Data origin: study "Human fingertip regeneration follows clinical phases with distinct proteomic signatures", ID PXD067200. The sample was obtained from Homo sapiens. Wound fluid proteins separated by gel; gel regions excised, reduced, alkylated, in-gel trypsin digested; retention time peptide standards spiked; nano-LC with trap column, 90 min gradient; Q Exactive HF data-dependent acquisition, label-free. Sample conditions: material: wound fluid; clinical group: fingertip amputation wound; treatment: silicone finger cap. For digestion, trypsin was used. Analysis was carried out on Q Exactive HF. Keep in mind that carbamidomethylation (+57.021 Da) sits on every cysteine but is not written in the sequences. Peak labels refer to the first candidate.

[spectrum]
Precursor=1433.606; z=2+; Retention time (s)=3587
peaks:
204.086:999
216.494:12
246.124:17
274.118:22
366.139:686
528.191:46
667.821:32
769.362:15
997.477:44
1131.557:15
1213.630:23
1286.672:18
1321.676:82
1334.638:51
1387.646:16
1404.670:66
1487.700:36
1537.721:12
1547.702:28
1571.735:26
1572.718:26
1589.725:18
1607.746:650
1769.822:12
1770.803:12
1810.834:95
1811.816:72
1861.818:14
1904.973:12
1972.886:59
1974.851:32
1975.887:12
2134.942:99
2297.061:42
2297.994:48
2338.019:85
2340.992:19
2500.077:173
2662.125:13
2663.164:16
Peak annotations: no assignments
Call: no confident match